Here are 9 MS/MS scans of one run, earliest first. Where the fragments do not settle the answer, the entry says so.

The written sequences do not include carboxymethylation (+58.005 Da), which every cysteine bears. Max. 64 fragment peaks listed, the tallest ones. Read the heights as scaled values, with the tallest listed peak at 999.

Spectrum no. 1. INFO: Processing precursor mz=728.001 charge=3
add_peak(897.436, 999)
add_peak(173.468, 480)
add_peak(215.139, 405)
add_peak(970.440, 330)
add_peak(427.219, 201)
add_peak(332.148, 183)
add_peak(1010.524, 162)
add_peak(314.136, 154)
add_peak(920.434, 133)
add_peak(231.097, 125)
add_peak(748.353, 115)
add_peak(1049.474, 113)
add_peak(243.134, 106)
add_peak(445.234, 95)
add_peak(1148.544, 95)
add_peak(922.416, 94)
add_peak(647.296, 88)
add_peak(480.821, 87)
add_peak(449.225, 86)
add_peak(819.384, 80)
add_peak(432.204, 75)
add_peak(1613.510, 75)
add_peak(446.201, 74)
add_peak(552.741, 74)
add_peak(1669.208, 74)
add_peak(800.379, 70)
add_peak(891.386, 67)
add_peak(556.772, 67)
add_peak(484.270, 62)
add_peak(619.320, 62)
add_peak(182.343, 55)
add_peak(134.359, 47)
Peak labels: 748.353 = y6+ | 819.384 = y7+ +A | 920.434 = y8+ +T | 1049.474 = y9+ +E | 1148.544 = y10+ +V | 970.440 = y17++ | 647.296 = y17+++ | 243.134 = b2+ +LE | 215.139 = a2+
Candidate: LEPANEEHNVETAEDSEIR
Probability: 0.90
Formula: C89H140N26O38
Protein's organism: Homo sapiens

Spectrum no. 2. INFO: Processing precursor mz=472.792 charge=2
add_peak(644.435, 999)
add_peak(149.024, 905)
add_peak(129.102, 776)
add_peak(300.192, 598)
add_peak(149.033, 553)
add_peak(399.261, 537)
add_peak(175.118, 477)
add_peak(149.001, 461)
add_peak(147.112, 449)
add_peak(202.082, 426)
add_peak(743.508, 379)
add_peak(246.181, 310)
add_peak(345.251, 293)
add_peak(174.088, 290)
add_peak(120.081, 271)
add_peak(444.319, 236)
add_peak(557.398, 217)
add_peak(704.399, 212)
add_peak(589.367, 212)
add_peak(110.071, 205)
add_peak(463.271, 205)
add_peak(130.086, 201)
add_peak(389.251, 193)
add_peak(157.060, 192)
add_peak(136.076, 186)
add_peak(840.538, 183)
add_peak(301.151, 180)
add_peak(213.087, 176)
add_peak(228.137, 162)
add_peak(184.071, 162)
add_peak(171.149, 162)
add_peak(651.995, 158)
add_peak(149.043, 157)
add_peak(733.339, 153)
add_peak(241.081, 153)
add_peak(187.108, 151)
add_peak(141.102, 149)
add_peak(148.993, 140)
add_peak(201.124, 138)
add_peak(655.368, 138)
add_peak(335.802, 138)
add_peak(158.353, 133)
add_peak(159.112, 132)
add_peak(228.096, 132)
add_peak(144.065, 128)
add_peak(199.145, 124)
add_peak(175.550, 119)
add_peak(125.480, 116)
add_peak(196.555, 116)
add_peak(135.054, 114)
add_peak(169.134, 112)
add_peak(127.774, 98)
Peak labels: 147.112 = y1+ +K | 246.181 = y2+ +V | 345.251 = y3+ +V | 444.319 = y4+ +V | 557.398 = y5+ +L | 644.435 = y6+ +S | 743.508 = y7+ +V | 202.082 = b2+ +NS | 301.151 = b3+ +V | 129.102 = y1-H2O+ | 130.086 = y1-NH3+ | 184.071 = b2-H2O+ | 174.088 = a2+ | 300.192 = VSL internal | 399.261 = VSLV internal
Candidate: NSVSLVVVK
Probability: 0.99
Formula: C42H77N11O13
Protein's organism: Homo sapiens

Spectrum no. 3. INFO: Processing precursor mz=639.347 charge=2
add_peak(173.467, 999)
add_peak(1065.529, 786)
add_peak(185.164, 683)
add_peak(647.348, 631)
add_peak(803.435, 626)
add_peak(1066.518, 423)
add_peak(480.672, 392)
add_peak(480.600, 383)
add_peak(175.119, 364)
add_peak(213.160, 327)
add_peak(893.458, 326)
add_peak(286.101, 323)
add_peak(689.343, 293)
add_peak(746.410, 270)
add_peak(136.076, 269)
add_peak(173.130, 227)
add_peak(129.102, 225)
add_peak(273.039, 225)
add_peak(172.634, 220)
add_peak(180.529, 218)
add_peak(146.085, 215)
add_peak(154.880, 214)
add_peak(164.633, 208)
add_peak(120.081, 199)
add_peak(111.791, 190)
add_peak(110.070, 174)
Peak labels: 175.119 = y1+ +R | 647.348 = y6+ | 746.410 = y7+ +V | 803.435 = y8+ +G | 1065.529 = y10+ +DF | 213.160 = b2+ +LV | 185.164 = a2+ | 120.081 = F immonium
Candidate: LVDFGVSAQVSR
Probability: 0.90
Formula: C56H92N16O18
Protein's organism: Homo sapiens

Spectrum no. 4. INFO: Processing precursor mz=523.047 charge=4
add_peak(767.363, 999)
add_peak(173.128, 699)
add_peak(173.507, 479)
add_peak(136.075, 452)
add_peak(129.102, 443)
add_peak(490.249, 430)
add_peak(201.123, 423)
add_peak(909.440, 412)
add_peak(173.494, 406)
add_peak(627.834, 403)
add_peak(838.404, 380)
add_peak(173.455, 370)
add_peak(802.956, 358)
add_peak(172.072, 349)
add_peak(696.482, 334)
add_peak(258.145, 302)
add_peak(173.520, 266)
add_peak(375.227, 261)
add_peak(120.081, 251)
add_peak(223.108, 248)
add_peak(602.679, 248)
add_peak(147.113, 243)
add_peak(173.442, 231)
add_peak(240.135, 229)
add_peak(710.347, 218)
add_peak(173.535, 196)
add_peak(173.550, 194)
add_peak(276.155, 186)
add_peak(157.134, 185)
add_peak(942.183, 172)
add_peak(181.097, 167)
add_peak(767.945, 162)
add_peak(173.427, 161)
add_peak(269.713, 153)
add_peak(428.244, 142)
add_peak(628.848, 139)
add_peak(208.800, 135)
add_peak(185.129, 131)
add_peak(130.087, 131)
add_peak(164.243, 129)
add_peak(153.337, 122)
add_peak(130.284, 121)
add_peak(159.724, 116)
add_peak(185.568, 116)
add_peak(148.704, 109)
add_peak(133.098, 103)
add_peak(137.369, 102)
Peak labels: 147.113 = y1+ +K | 276.155 = y2+ +E | 375.227 = y3+ +V | 490.249 = y4+ +D | 710.347 = y6+ +GY | 767.363 = y7+ +G | 838.404 = y8+ +A | 909.440 = y9+ +A | 802.956 = y16++ | 172.072 = b2+ +NG | 129.102 = y1-H2O+ | 130.087 = y1-NH3+ | 258.145 = y2-H2O+ | 136.075 = Y immonium
Candidate: NGLSLAALKKALAAGGYDVEK
Probability: 0.99
Formula: C93H157N25O29
Protein's organism: Homo sapiens

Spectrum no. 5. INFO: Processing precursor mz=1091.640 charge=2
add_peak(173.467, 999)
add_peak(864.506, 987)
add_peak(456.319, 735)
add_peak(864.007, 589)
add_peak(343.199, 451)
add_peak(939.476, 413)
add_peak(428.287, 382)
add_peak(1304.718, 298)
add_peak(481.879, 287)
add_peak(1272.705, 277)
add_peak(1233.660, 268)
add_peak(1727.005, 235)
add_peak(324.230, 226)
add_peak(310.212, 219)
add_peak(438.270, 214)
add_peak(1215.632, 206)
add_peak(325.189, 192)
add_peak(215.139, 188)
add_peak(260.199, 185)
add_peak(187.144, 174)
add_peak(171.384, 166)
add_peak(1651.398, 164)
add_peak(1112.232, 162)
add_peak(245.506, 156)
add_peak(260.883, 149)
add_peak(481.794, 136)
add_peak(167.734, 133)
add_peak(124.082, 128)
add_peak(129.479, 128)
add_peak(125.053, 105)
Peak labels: 260.199 = y2+ +LK | 456.319 = y4+ +PV | 1233.660 = y10+ | 1304.718 = y11+ +A | 1727.005 = y15+ | 864.007 = y15++ | 215.139 = b2+ +TL | 343.199 = b4+ +AG | 325.189 = b4-H2O+ | 438.270 = b5-H2O+ | 187.144 = a2+ | 310.212 = IPV internal | 324.230 = LPL internal | 864.506 = y15++ isotope
Candidate: TLAGLPLLVAYKEDEIPVLK
Probability: 0.90
Formula: C103H172N22O29
Protein's organism: Homo sapiens

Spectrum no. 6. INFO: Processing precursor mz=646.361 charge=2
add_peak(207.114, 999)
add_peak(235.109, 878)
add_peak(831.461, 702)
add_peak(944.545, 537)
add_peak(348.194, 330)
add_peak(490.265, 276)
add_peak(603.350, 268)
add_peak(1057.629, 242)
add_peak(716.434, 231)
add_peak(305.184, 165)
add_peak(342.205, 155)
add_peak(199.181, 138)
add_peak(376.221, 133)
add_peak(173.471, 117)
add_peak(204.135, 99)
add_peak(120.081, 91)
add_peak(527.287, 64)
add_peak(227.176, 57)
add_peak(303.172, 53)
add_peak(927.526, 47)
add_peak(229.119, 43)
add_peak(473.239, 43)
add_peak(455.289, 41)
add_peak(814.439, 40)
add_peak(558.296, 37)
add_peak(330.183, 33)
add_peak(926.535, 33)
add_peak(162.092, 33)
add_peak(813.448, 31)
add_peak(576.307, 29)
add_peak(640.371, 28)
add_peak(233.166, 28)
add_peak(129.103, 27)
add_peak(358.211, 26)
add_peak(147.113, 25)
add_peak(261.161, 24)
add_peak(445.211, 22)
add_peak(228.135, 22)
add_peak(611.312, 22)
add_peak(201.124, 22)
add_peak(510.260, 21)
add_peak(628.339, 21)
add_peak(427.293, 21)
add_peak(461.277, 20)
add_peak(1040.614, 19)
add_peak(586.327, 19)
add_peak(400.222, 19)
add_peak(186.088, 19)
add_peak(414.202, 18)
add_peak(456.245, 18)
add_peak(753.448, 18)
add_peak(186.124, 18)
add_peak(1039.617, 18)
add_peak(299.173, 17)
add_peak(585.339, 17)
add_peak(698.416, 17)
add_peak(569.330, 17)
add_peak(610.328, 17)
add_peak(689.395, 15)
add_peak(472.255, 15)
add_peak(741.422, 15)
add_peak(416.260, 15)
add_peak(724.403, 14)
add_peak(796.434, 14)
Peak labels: 147.113 = y1+ +K | 204.135 = y2+ +G | 305.184 = y3+ +T | 376.221 = y4+ +A | 490.265 = y5+ +N | 603.350 = y6+ +L | 716.434 = y7+ +L | 831.461 = y8+ +D | 944.545 = y9+ +L | 1057.629 = y10+ +L | 235.109 = b2+ +SF | 348.194 = b3+ +L | 461.277 = b4+ +L | 576.307 = b5+ +D | 689.395 = b6+ +L | 129.103 = y1-H2O+ | 186.124 = y2-H2O+ | 358.211 = y4-H2O+ | 472.255 = y5-H2O+ | 473.239 = y5-NH3+ | 585.339 = y6-H2O+ | 586.327 = y6-NH3+ | 813.448 = y8-H2O+ | 814.439 = y8-NH3+ | 926.535 = y9-H2O+ | 927.526 = y9-NH3+ | 1039.617 = y10-H2O+ | 330.183 = b3-H2O+ | 558.296 = b5-H2O+ | 207.114 = a2+ | 186.088 = NA internal | 199.181 = LL-CO internal | 201.124 = LD-CO internal | 227.176 = LL internal | 228.135 = LN internal | 229.119 = LD internal | 233.166 = FL-CO internal | 261.161 = FL internal | 299.173 = LNA internal | 342.205 = LLD internal | 400.222 = LNAT internal | 455.289 = LLDL internal | 456.245 = DLLN internal | 120.081 = F immonium | 1040.614 = y10-H2O+ isotope
Candidate: SFLLDLLNATGK
Probability: 0.90
Formula: C59H98N14O18

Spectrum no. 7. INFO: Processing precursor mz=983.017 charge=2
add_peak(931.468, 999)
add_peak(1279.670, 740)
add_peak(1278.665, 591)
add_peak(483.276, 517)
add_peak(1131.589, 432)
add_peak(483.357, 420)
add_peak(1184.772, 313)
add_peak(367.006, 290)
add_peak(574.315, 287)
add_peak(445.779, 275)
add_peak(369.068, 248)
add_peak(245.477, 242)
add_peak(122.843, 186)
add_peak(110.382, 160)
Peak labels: 931.468 = y8+ | 1131.589 = y10+ +SL | 1278.665 = y11+ +F | 1279.670 = y11+ isotope
Candidate: AFVQQLFSLPCVISQAR
Probability: 0.60

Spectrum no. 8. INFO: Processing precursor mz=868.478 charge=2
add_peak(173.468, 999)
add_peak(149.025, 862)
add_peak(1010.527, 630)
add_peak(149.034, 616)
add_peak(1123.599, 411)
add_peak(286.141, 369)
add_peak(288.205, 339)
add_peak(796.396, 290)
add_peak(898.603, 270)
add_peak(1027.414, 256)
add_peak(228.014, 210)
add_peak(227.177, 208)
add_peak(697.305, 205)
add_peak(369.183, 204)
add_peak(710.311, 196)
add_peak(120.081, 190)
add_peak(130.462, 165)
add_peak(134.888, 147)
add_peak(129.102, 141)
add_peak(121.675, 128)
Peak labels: 288.205 = y2+ +LR | 796.396 = y6+ | 1010.527 = y8+ +TL | 1123.599 = y9+ +L | 286.141 = b3+ +LDG
Candidate: LDGITLLTLTEYDLR
Probability: 0.90
Formula: C78H130N18O26
Protein's organism: Homo sapiens

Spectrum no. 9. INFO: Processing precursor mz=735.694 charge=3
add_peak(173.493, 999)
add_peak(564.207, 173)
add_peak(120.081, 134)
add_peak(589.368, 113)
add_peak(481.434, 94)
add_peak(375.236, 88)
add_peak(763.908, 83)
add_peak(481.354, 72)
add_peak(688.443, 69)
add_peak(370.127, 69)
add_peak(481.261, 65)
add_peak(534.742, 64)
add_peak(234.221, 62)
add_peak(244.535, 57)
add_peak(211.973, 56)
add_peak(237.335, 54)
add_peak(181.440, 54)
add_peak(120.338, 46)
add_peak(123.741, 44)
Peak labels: 375.236 = y3+ +ISR | 589.368 = y5+ +TL | 688.443 = y6+ +V | 370.127 = b3+ +[Gln->pyro-Glu]-QEE | 120.081 = F immonium
Candidate: [Gln->pyro-Glu]-QEEFFNLSHCQLVTLISR
Probability: 0.60

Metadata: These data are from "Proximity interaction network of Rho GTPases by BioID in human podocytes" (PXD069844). Organism: Homo sapiens. Sample conditions: material: immortalized podocytes, streptavidin pulldown. Protease: trypsin. Measurements were performed with Orbitrap Fusion as the instrument.